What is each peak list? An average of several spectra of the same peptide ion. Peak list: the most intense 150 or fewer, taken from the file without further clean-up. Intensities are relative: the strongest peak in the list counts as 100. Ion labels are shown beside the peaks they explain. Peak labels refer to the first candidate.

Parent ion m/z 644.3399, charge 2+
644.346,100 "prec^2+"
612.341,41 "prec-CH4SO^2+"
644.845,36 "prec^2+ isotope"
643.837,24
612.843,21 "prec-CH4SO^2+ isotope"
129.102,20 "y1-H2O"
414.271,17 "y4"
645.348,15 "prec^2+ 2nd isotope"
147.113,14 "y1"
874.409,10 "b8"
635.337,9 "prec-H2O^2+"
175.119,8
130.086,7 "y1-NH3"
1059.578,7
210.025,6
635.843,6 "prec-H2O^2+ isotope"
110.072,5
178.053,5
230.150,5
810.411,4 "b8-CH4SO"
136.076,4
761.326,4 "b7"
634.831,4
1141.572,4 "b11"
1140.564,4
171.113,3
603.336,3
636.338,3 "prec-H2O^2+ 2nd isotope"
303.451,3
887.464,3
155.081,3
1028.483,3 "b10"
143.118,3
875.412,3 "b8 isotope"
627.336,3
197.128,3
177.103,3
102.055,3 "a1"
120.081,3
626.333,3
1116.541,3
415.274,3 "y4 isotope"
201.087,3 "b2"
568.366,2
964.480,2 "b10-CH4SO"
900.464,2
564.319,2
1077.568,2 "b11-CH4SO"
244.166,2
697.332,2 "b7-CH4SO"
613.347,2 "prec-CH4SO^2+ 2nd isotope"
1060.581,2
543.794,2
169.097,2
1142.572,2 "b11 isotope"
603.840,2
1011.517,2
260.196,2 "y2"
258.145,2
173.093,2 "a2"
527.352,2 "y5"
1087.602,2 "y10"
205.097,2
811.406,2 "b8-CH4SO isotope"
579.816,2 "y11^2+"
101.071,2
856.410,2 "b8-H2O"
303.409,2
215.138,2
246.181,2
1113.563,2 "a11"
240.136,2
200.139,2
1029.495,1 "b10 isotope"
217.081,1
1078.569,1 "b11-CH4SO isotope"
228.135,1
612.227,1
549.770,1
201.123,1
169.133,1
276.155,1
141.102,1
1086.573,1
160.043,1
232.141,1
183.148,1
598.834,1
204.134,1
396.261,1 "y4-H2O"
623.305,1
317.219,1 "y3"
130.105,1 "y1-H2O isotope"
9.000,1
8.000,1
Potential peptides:
  EAAM[Oxidation]RGEIPGLK 0.99
Formula: C54H94N16O18S; Calculated mass: 1286.6653 Da; Intensity explained: 69%; Bonds covered: 7 of 11; Source protein: Small ribosomal subunit protein uS14 (rpsN, P0AG59); Protein positions: 86-97

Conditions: The sample analysed here came from Escherichia coli. The method of fragmentation was HCD.